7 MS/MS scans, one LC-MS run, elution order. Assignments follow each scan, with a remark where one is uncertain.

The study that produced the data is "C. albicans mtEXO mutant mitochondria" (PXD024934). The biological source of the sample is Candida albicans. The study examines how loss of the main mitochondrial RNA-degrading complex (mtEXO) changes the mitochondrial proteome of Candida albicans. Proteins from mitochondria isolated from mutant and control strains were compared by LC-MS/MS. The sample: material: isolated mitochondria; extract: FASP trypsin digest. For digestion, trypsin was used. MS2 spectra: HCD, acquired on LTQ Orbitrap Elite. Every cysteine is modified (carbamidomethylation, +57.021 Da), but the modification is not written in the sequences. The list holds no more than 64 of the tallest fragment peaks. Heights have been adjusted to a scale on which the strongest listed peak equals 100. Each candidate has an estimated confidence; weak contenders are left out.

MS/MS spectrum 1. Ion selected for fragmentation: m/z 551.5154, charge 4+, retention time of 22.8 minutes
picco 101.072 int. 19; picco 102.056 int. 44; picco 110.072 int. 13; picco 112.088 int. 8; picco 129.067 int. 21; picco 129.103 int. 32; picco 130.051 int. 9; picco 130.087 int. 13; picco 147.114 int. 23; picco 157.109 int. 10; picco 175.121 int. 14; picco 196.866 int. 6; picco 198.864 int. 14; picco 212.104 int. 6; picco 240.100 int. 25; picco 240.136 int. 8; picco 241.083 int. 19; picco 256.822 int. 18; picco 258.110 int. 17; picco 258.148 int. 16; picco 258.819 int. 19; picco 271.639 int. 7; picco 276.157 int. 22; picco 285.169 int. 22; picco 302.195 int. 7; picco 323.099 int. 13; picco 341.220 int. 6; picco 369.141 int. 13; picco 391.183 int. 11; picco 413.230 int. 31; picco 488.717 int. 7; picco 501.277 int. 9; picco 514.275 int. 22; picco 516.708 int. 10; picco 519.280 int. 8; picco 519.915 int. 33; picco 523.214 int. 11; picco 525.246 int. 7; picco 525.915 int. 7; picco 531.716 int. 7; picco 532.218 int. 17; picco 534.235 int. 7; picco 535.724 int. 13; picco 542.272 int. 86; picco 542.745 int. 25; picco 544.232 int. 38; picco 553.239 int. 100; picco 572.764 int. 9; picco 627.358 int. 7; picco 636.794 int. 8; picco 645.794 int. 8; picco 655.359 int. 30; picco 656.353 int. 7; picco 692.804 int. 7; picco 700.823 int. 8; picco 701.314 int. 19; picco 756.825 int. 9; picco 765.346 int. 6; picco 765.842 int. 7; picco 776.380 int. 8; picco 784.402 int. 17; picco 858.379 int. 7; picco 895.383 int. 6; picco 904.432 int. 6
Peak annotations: y1+ = 147.114, y2+ = 276.157, y3+ = 391.183, y4+ = 519.280, y6+ = 776.380, y7+ = 904.432, y10++ = 645.794, b2+ = 285.169, b3+ = 413.230, b4+ = 542.272, b4++ = 271.639, b5+ = 655.359, b6+ = 784.402, y1-H2O+ = 129.103, y1-NH3+ = 130.087, y2-H2O+ = 258.148, y4-H2O+ = 501.277, y9-NH3++ = 572.764, y10-H2O++ = 636.794, y11-H2O++ = 700.823, y11-NH3++ = 701.314, y12-H2O++ = 765.346, y12-NH3++ = 765.842, b4-NH3+ = 525.246, a4+ = 514.275, a5+ = 627.358, Imm-Q = 101.072, Imm-E = 102.056, Imm-R-NH3 = 112.088
Candidates:
  RQQELEQEQEQEQKDEK selected as M+1, probability 99%
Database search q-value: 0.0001
Protein match: General negative regulator of transcription subunit 1 (CDC39, A0A1D8PQD2)
Precursor neutral mass: 2202.032 Da (M+1 peak)

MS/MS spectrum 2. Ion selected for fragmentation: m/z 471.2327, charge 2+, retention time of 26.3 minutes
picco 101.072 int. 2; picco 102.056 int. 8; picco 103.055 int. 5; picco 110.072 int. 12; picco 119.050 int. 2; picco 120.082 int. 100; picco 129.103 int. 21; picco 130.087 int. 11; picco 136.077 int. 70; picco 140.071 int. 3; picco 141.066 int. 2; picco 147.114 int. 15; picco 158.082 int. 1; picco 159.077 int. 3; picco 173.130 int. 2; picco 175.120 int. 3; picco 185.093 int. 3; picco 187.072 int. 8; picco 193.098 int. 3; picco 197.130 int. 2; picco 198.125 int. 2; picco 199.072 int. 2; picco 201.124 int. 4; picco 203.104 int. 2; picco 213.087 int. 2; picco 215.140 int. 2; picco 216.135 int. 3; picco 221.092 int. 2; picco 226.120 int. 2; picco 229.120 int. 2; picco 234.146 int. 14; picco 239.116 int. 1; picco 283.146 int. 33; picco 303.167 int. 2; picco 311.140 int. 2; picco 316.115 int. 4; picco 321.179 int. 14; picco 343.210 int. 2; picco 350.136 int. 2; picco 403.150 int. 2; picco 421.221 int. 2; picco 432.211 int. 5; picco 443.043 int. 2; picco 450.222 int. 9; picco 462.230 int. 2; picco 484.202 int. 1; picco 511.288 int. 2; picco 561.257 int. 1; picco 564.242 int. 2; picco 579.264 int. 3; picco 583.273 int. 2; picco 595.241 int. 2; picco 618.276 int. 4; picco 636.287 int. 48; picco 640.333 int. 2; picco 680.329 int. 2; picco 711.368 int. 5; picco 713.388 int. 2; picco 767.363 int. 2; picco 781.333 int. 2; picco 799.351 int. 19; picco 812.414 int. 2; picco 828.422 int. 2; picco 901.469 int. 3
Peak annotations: y1+ = 147.114, y2+ = 234.146, y6+ = 640.333, y7+ = 711.368, y8+ = 812.414, b6+ = 595.241, y1-H2O+ = 129.103, y1-NH3+ = 130.087, y2-H2O+ = 216.135, y4-NH3++ = 201.124, b2-H2O+ = 213.087, a1+ = 102.056, a2+ = 203.104, parent-H2O++ = 462.230
Candidates:
  ETAEAALSK with a sodium ion in place of a proton (+21.982 Da) (unlocalised), probability 40%
Precursor neutral mass: 940.451 Da

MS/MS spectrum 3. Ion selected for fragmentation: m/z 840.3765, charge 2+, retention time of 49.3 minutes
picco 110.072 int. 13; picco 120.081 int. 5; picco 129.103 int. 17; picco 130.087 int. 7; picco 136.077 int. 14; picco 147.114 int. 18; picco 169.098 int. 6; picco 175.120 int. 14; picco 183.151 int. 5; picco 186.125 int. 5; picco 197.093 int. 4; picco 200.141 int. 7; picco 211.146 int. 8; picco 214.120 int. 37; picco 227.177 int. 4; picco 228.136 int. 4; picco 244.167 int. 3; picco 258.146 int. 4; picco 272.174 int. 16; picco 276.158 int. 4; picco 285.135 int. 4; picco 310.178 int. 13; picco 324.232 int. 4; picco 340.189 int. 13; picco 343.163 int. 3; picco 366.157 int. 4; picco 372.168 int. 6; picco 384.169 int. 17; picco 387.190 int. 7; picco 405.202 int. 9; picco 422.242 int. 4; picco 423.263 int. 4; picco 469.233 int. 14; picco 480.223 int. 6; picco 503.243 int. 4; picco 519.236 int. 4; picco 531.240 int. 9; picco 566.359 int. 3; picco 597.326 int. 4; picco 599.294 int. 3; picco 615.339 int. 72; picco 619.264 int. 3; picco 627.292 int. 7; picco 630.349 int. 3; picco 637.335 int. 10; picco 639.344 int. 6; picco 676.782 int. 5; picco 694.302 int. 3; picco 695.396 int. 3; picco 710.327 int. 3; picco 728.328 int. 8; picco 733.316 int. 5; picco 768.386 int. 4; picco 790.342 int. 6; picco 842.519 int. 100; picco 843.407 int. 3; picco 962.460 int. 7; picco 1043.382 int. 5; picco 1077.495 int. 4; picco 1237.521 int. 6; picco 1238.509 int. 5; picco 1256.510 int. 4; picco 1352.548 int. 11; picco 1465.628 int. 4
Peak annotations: y1+ = 147.114, y2+ = 310.178, y3+ = 423.263, y5+ = 639.344, y6+ = 768.386, y8+ = 962.460, y9+ = 1077.495, y10+ = 1237.521, y10++ = 619.264, y11+ = 1352.548, y11++ = 676.782, y12+ = 1465.628, y12++ = 733.316, y13++ = 790.342, b2+ = 214.120, y1-H2O+ = 129.103, y1-NH3+ = 130.087, b2-NH3+ = 197.093, a2+ = 186.125, internal NID = 343.163, Imm-H = 110.072, Imm-Y = 136.077
Candidates:
  VNIDCDGHESELYK selected as M+1, probability 99%
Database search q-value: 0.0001
Protein match: Glutathione peroxidase-like peroxiredoxin GPX3 (GPX3, Q59WD3)
Precursor neutral mass: 1678.738 Da (M+1 peak)

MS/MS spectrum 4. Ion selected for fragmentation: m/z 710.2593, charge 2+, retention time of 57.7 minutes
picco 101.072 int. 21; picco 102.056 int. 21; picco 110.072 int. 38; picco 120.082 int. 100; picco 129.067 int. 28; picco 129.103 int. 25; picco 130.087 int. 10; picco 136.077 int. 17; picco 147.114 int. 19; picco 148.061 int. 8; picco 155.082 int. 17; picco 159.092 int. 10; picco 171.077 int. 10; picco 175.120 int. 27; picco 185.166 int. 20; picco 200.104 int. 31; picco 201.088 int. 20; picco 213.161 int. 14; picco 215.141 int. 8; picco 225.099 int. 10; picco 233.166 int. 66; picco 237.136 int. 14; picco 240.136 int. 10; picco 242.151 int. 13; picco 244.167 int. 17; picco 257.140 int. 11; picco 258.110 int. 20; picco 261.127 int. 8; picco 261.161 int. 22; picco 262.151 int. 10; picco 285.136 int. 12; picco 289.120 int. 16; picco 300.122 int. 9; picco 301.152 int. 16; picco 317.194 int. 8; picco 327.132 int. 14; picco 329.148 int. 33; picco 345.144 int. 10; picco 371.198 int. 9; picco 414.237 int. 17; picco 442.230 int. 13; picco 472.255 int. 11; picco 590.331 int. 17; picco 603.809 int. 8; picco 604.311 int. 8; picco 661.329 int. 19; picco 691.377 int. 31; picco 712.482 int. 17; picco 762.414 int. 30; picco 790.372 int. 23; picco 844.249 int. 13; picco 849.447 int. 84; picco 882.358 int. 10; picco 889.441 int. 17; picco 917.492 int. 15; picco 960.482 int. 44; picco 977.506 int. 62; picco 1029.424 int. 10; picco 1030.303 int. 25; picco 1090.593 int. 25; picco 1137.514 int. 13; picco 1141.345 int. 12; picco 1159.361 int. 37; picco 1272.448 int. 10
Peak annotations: y1+ = 148.061, y7+ = 844.249, y9+ = 1030.303, y10+ = 1159.361, b2+ = 261.161, b11+ = 1272.448, y10-H2O+ = 1141.345, a2+ = 233.166, Imm-E = 102.056, Imm-F = 120.082
Candidates:
  FLEGEGEEEDDE plus a sodium ion in place of a proton (+21.982 Da), site not determined, probability 35%
Precursor neutral mass: 1418.504 Da

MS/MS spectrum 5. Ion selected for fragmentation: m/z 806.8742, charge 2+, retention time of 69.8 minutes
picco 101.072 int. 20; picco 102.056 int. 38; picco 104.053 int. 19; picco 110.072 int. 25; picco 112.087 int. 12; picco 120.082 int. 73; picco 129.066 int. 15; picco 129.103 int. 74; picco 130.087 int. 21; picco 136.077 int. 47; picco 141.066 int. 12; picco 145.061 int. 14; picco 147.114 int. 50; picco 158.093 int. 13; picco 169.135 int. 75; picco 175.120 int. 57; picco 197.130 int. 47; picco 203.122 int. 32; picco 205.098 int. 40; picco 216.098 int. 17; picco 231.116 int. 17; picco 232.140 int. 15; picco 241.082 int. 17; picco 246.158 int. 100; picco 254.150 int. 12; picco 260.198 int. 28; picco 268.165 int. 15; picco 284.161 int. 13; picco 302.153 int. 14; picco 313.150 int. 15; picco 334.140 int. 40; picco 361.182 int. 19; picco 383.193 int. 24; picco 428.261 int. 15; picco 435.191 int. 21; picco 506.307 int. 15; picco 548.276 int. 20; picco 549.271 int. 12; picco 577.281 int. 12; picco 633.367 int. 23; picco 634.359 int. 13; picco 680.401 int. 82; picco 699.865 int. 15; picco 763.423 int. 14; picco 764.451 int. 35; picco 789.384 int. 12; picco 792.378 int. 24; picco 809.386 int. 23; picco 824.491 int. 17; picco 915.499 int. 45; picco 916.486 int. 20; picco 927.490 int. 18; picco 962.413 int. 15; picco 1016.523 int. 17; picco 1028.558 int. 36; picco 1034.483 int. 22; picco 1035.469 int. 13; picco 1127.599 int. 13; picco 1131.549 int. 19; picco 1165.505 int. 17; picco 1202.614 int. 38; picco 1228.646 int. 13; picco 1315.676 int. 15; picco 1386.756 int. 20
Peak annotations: y1+ = 147.114, y5+ = 577.281, y7+ = 792.378, y9+ = 1034.483, y10+ = 1165.505, b2+ = 205.098, b3+ = 334.140, b9+ = 1035.469, y1-H2O+ = 129.103, y1-NH3+ = 130.087, Imm-Q = 101.072, Imm-E = 102.056, Imm-M = 104.053, Imm-F = 120.082
Candidates:
  FGELMNQSQSDLDK selected as M+1, probability 98%
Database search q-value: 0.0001
Precursor neutral mass: 1611.734 Da (M+1 peak)

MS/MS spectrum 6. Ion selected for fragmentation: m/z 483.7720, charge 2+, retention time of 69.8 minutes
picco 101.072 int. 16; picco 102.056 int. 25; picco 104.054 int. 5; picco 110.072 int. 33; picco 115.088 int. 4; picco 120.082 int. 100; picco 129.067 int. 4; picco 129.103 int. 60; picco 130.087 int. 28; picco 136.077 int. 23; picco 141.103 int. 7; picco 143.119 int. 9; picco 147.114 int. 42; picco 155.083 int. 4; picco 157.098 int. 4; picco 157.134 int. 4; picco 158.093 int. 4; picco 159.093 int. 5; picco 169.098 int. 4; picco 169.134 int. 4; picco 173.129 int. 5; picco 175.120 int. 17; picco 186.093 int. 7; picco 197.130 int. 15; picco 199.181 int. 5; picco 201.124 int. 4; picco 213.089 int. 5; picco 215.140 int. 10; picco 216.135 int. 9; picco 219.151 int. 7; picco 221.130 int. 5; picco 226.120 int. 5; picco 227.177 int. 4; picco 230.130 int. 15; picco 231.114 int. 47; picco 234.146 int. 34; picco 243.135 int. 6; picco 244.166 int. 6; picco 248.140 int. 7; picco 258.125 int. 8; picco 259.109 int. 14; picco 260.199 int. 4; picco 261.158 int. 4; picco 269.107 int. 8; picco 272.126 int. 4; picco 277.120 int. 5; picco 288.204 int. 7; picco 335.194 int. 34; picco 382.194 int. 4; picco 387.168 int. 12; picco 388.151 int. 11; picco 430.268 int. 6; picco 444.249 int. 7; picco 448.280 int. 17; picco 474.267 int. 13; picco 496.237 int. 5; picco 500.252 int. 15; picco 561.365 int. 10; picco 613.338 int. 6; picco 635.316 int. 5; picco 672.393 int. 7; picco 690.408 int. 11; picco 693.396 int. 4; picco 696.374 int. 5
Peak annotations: y1+ = 147.114, y2+ = 234.146, y3+ = 335.194, y4+ = 448.280, y5+ = 561.365, y6+ = 690.408, y1-H2O+ = 129.103, y1-NH3+ = 130.087, y2-H2O+ = 216.135, y4-H2O+ = 430.268, y6-H2O+ = 672.393, b2-H2O+ = 258.125, b2-NH3+ = 259.109, b3-H2O+ = 387.168, b3-NH3+ = 388.151, b4-H2O+ = 500.252, b5-H2O+ = 613.338, a1+ = 101.072, a2+ = 248.140, parent-H2O++ = 474.267, internal LT-H2O = 197.130, internal LL-CO = 199.181, internal LT = 215.140, internal LL = 227.177, internal EL = 243.135, internal FE = 277.120, Imm-E = 102.056, Imm-F = 120.082
Candidates:
  QFELLTSK selected as M+1, probability 99%
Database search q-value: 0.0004
Protein match: FG-nucleoporin (CAALFM_CR02610CA, A0A1D8PS91)
Precursor neutral mass: 965.529 Da (M+1 peak)

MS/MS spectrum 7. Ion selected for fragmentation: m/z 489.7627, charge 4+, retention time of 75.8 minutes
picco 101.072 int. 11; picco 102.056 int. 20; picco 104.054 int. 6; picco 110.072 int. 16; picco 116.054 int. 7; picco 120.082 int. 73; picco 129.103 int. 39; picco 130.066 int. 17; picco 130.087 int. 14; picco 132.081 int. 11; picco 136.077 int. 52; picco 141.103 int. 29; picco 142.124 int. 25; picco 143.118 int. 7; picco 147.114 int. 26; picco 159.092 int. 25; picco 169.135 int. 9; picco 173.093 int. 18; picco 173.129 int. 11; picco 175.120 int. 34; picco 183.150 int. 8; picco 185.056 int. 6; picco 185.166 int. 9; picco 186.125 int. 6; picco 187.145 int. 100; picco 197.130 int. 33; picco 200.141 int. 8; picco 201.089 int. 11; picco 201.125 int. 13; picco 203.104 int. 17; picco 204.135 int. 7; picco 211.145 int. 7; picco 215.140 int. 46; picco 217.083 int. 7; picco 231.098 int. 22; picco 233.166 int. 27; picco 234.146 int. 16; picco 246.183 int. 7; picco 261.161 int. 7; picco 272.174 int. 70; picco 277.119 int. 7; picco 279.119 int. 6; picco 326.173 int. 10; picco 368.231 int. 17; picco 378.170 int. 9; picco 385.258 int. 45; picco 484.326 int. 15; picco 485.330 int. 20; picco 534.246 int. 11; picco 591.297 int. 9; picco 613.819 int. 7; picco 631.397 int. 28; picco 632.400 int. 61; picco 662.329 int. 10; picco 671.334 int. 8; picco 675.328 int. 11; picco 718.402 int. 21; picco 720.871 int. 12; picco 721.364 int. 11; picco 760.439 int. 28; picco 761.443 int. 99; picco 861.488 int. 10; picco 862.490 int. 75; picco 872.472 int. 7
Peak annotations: y1+ = 147.114, y2+ = 234.146, y10++ = 613.819, y11++ = 671.334, y12++ = 720.871, y1-H2O+ = 129.103, y1-NH3+ = 130.087, y11-H2O++ = 662.329, a2+ = 272.174, Imm-E = 102.056, Imm-Y = 136.077, Imm-W = 159.092
Candidates:
  LWTLVDSEKKDEYLSK selected as M+2, probability 75%
  LTWLVDSEKKDEYLSK selected as M+2, probability 5%
The order of two neighbouring residues is in doubt.
Precursor neutral mass: 1955.022 Da (M+2 peak)